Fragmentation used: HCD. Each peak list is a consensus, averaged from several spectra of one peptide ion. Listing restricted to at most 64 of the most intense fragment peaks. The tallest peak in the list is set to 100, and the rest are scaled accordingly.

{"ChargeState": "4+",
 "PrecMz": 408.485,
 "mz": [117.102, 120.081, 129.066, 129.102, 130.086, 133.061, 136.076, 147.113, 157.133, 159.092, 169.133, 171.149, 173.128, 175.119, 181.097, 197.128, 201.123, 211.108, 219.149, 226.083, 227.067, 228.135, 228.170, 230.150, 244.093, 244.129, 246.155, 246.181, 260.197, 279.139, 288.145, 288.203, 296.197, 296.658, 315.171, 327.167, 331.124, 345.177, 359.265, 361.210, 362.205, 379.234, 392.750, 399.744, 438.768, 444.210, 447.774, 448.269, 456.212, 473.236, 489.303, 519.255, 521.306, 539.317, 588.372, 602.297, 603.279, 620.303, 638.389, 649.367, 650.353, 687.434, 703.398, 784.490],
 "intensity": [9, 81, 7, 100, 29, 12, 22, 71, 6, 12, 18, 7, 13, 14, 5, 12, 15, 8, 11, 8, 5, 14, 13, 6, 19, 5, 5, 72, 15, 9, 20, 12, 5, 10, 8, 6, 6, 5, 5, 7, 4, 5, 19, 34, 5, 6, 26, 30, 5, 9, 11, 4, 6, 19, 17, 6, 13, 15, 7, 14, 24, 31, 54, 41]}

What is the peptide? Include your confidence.
#1 TKDQFVQPVVKDVK (99%)

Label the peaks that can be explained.
147.113: y1 | 246.181: y2 | 361.210: y3 | 489.303: y4 | 588.372: y5 | 687.434: y6 | 784.490: y7 | 392.750: y7++ | 230.150: b2 | 345.177: b3 | 473.236: b4 | 620.303: b5 | 129.102: y1-H2O | 130.086: y1-NH3 | 228.170: y2-H2O | 447.774: y8-H2O++ | 448.269: y8-NH3++ | 327.167: b3-H2O | 456.212: b4-NH3 | 602.297: b5-H2O | 603.279: b5-NH3 | 169.133: int. PV-CO | 197.128: int. PV | 228.135: int. VQ | 244.093: int. DQ | 244.129: int. KD | 296.197: int. PVV | 519.255: int. KDQF | 539.317: int. PVVKD | 638.389: int. PVVKDV | 120.081: immonium F

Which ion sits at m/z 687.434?
The ion at m/z 687.434 is y6, corresponding to the last 6 residues (VVKDVK), charge 1+.

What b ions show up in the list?
b2, b3, b4 and b5.

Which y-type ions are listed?
y1, y2, y3, y4, y5, y6 and y7.

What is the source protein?
Osmotically-inducible putative lipoprotein OsmE (osmE, P0ADB1), residues 27 to 40.